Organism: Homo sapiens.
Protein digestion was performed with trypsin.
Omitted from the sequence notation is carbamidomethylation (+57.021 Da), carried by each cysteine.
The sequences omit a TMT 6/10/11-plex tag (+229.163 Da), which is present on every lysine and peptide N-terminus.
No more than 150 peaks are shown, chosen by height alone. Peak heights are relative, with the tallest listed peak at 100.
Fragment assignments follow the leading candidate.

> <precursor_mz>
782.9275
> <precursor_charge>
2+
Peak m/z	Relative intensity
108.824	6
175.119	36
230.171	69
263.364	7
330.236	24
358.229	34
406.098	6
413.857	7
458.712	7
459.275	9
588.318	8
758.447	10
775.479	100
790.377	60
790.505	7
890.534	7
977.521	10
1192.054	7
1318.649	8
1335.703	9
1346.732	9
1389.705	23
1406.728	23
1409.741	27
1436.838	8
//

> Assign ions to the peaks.
175.119  y1
230.171  whole tag
330.236  a1
358.229  b1
459.275  b2
588.318  b3
758.447  y4-NH3
775.479  y4
790.377  b5

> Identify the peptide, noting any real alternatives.
QTESDWGKR, 98%

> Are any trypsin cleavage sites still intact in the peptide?
missed=1; after K8.

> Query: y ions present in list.
y1 and y4.

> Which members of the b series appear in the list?
b1, b2, b3 and b5.

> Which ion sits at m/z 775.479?
Identity of m/z 775.479: y4 - the last 4 residues (WGKR), charge 1+.